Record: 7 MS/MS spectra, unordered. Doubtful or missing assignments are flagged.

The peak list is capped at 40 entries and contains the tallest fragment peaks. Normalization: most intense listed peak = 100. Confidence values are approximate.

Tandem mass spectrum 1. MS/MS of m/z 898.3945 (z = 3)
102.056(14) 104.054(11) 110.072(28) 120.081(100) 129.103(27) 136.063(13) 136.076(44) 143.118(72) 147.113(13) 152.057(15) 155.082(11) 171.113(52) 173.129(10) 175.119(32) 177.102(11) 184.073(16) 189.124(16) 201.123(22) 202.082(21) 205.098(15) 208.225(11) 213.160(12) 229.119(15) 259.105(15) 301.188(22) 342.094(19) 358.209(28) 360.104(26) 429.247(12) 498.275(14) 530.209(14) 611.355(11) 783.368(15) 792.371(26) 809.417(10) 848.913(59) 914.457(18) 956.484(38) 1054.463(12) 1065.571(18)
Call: no reliable match

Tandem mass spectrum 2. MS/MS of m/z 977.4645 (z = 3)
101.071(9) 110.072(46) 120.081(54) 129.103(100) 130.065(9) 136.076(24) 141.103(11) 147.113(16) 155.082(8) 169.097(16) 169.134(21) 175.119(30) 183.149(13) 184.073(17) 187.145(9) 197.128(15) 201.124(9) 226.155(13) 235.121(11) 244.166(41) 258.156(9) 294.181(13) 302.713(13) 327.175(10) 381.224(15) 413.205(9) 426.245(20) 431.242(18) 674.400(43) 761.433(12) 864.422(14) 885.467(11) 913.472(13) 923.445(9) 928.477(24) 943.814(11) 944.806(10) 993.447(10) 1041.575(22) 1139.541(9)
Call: RTS(+79.97)VSAESLKPVTDNSDNWSPPVHPK picked at isotope +2
Chance of being right: 0.60
Also possible: RTSVS(+79.97)AESLKPVTDNSDNWSPPVHPK picked at isotope +2 0.10; RTSVSAES(+79.97)LKPVTDN(+0.98)SDNWSPPVHPK picked at isotope +1 0.05; RT(+79.97)SVSAESLKPVTDNSDNWSPPVHPK picked at isotope +2 0.05
Labelled peaks (first sequence):
110.07,H immonium
129.10,y1-H2O
147.11,y1
226.16,y2-H2O
244.17,y2
258.16,b2
294.18,internal PPV
327.18,b3-H3PO4
381.22,y3
413.21,internal PVTD
426.25,b4-H3PO4
431.24,internal PPVH
674.40,y6
761.43,y7
913.47,b9-H3PO4
993.45,b9-H2O
1041.58,b10-H3PO4
1139.54,b10

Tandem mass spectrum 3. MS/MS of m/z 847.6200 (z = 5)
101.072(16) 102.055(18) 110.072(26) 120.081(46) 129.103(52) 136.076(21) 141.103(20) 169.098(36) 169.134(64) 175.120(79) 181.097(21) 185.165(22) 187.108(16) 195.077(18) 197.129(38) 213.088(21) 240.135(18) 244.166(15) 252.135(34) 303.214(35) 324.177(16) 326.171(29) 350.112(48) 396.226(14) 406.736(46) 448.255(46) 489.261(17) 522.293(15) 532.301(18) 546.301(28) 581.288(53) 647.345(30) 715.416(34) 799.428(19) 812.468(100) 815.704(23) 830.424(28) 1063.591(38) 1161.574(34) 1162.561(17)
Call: EKVDLFVHDPS(+79.97)EPAISHAPTPAPVIETIPAT(+79.97)PPASSVVR picked at isotope +2
Chance of being right: 0.45
Also possible: EKVDLFVHDPSEPAISHAPT(+79.97)PAPVIETIPAT(+79.97)PPASSVVR picked at isotope +2 0.10
Too few site-determining ions to place the modification firmly.
Labelled peaks (first sequence):
102.06,a1
110.07,H immonium
120.08,F immonium
141.10,internal PA-CO
169.10,internal PA
169.13,internal PV-CO
175.12,y1
187.11,internal SV
197.13,internal PV
213.09,internal DP
240.14,b2-H2O
350.11,internal PAT(+79.97)
406.74,y8 2+
448.26,y9-H3PO4 2+
532.30,y11-H3PO4 2+
581.29,y11 2+
715.42,y7
812.47,y8
830.42,b15-H3PO4 2+
1063.59,y11-H3PO4
1161.57,y11

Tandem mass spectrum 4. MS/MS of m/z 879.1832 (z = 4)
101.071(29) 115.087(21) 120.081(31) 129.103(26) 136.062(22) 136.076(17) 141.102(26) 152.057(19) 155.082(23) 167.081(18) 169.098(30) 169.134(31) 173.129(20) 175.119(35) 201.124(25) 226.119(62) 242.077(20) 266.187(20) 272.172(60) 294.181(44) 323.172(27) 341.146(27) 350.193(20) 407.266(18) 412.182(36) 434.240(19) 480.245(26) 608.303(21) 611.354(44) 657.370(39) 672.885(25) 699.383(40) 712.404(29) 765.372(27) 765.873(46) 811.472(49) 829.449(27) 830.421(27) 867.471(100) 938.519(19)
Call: DGS(+79.97)VAPSTITNFTETPQPSSAPPVLAPAPTQPTR picked at isotope +1
Chance of being right: 0.40
Also possible: DGSVAPSTITNFTET(+79.97)PQPSSAPPVLAPAPTQPTR picked at isotope +1 0.05
Too few site-determining ions to place the modification firmly.
Labelled peaks (first sequence):
101.07,Q immonium
120.08,F immonium
175.12,y1
242.08,b3-H3PO4
294.18,internal PPV
323.17,internal PQP
341.15,b4-H3PO4
350.19,y6 2+
407.27,internal PPVL
412.18,b5-H3PO4
434.24,y8 2+
672.89,y13 2+
699.38,y6
867.47,y8
938.52,y9

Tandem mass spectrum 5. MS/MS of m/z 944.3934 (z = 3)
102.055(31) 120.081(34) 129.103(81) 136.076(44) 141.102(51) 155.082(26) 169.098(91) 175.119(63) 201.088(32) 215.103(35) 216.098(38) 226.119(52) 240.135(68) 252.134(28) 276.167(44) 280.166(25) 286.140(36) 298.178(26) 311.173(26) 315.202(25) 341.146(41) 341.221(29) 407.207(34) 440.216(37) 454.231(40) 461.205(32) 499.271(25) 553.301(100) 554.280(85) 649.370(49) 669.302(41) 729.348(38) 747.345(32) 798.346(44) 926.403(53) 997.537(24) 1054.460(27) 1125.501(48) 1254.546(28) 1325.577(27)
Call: VDAAT(+79.97)LPAYEAGS(+79.97)VAEAQQEDFMTR picked at isotope +1
Chance of being right: 0.65
Also possible: VDAAT(+79.97)LPAY(+79.97)EAGSVAEAQQEDFMTR picked at isotope +1 0.15; VDAATLPAY(+79.97)EAGS(+79.97)VAEAQQEDFMTR picked at isotope +1 0.15
Too few site-determining ions to place the modification firmly.
From protein: Amino acid permease NAAP1 (pmg, Q1K4N1); Location: 80-104
Labelled peaks (first sequence):
102.06,E immonium
120.08,F immonium
136.08,Y immonium
141.10,internal PA-CO
169.10,internal PA
175.12,y1
201.09,internal EA
215.10,b2
276.17,y2
286.14,b3
407.21,y3
440.22,b5-H3PO4
461.21,internal PAYE
553.30,b6-H3PO4
554.28,y4
669.30,y5
747.35,y13-H3PO4 2+
798.35,y6
926.40,y7
1054.46,y8
1125.50,y9
1254.55,y10
1325.58,y11

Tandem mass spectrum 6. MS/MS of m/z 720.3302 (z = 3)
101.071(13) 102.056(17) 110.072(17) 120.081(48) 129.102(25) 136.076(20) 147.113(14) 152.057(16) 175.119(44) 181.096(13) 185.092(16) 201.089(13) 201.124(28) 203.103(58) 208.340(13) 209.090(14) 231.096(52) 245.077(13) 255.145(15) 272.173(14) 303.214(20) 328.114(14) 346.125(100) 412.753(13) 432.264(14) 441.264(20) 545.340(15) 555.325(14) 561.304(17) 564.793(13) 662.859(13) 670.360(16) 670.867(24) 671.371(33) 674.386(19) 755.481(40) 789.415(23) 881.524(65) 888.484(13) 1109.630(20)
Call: HAATTGTSST(+79.97)QFVDLTSTPR picked at isotope +1
Chance of being right: 0.15
Also possible: HAATTGTSS(+79.97)TQFVDLTSTPR picked at isotope +1 0.15; HAAT(+79.97)TGTSSTQFVDLTSTPR picked at isotope +1 0.15; HAATTGTS(+79.97)STQFVDLTSTPR picked at isotope +1 0.15
Too few site-determining ions to place the modification firmly.
Labelled peaks (first sequence):
101.07,Q immonium
110.07,H immonium
120.08,F immonium
175.12,y1
255.15,y2-NH3
272.17,y2
561.30,y5
674.39,y6
789.42,y7
888.48,y8

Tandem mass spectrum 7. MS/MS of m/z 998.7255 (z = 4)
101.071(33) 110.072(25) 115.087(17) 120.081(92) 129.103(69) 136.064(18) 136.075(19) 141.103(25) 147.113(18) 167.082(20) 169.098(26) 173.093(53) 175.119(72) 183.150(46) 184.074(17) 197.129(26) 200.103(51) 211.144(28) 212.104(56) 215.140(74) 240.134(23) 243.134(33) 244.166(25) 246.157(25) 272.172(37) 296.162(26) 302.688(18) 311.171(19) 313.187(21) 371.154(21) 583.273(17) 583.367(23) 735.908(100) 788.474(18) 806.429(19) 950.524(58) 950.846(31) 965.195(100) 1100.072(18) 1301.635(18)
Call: LTPIEQDPSS(+79.97)PASDVSSPGSQFPDPIPDRFASVIEAR picked at isotope +2
Chance of being right: 0.20
Also possible: LTPIEQDPSSPASDVSS(+79.97)PGSQFPDPIPDRFASVIEAR picked at isotope +2 0.20; LTPIEQDPSSPASDVS(+79.97)SPGSQFPDPIPDRFASVIEAR picked at isotope +2 0.05; LTPIEQDPS(+79.97)SPASDVSSPGSQFPDPIPDRFASVIEAR picked at isotope +2 0.05
Too few site-determining ions to place the modification firmly.
Labelled peaks (first sequence):
101.07,Q immonium
120.08,F immonium
175.12,y1
197.13,b2-H2O
215.14,b2
246.16,y2
583.27,internal PIEQD
735.91,y13 2+
1100.07,y20 2+

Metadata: Origin (species): Neurospora crassa. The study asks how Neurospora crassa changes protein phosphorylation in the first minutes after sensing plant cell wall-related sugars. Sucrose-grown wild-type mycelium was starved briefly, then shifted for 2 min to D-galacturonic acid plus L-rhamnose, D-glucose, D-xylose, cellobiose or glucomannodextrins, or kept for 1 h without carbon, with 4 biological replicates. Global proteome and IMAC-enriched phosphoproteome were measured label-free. Proteins were cut into peptides with trypsin. Source instrument: Q Exactive.